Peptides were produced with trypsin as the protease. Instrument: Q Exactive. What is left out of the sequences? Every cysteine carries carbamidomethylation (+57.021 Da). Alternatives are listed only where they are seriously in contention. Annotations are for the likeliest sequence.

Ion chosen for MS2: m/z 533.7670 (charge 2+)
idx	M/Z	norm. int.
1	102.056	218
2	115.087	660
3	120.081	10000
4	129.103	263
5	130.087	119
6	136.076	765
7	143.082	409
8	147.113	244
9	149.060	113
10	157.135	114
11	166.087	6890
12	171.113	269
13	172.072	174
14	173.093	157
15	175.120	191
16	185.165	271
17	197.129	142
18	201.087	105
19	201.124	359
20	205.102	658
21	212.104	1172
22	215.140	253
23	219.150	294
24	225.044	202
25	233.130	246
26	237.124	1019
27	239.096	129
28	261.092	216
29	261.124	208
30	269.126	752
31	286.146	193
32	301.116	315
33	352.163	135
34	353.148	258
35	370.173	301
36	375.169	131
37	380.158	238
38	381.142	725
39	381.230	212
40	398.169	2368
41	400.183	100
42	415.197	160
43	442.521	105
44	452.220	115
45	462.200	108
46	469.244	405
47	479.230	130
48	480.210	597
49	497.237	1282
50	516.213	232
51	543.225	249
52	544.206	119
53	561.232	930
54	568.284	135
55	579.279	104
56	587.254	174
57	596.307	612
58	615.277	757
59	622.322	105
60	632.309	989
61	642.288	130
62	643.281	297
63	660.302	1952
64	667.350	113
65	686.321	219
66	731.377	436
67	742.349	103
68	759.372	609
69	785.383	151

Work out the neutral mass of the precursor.
1065.519 Da, where the mass equals 2 times (m/z − 1.00728).

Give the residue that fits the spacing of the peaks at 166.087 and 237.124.
Gap 71.037: alanine (A), residue mass 71.037.

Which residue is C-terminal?
F (phenylalanine).

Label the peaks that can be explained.
y1 166.087 | y2 237.124 | b2 261.124 | b3 375.169 | b5 561.232 | b6 660.302 | b7 759.372 | b5-18 543.225 | b5-17 544.206 | b6-18 642.288 | b6-17 643.281 | b7-17 742.349 | a2 233.130 | a6 632.309 | a7 731.377 | int. AA-28 115.087 | int. AA 143.082 | int. VA 171.113 | int. NG 172.072 | int. PN 212.104 | int. PNG 269.126 | int. NGE 301.116 | int. PNGE 398.169 | int. NGEV 400.183 | int. PNGEV 497.237 | int. PNGEVV 596.307 | immonium E 102.056 | immonium F 120.081 | immonium Y 136.076

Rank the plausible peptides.
YPNGEVVAAF [0.99]

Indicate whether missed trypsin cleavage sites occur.
Count: 0.

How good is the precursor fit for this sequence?
The expected m/z is 533.7638, making the error +5.9 ppm.

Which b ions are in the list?
b2, b3, b5, b6 and b7.

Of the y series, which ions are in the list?
y1 and y2.